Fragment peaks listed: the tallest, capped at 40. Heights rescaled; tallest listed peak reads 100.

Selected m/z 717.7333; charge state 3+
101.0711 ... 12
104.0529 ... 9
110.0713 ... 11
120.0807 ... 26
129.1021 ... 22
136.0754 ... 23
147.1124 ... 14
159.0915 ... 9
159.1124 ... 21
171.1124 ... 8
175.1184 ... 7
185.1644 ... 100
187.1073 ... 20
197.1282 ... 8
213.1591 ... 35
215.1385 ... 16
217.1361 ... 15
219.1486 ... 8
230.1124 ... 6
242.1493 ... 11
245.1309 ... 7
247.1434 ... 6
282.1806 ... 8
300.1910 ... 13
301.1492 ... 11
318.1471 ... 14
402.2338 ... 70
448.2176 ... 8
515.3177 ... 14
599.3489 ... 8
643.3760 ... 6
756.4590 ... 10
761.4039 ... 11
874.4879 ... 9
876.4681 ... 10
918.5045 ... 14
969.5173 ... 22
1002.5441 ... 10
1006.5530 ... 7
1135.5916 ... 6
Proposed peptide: LVSVNFINKESYLQIPSAK selected as M+1
Confidence: 90%
Molecular formula: C99H160N24O29 | Calculated monoisotopic mass: 2149.1783 Da | Source protein: Slit homolog 2 protein (SLIT2, O94813) | Protein positions: 1159-1177 | Taxon: Homo sapiens | Measured neutral mass: 2150.178 Da (M+1 peak)
Labelled peaks:
101.0711 ... 12 imm. Q
104.0529 ... 9 none
110.0713 ... 11 none
120.0807 ... 26 imm. F
129.1021 ... 22 y1-H2O
136.0754 ... 23 imm. Y
147.1124 ... 14 y1
159.0915 ... 9 none
159.1124 ... 21 int. VS-CO
171.1124 ... 8 none
175.1184 ... 7 none
185.1644 ... 100 a2
187.1073 ... 20 int. VS
197.1282 ... 8 none
213.1591 ... 35 b2
215.1385 ... 16 none
217.1361 ... 15 none
219.1486 ... 8 none
230.1124 ... 6 none
242.1493 ... 11 int. LQ
245.1309 ... 7 none
247.1434 ... 6 none
282.1806 ... 8 b3-H2O
300.1910 ... 13 b3
301.1492 ... 11 int. SVN
318.1471 ... 14 none
402.2338 ... 70 y4
448.2176 ... 8 int. SVNF
515.3177 ... 14 y5
599.3489 ... 8 none
643.3760 ... 6 y6
756.4590 ... 10 y7
761.4039 ... 11 none
874.4879 ... 9 none
876.4681 ... 10 y15 2+
918.5045 ... 14 none
969.5173 ... 22 y17 2+
1002.5441 ... 10 b18 2+
1006.5530 ... 7 y9
1135.5916 ... 6 y10

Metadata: This one is from Homo sapiens. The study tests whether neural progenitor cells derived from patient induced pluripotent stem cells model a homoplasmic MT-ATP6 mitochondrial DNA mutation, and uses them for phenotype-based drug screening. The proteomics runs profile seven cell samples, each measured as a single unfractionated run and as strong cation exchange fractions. Recorded for this sample: method: strong cation exchange fractionation; extract: strong cation exchange peptide fraction; fraction: SCX fraction X. Enzyme: trypsin. The peptide ions were fragmented by HCD.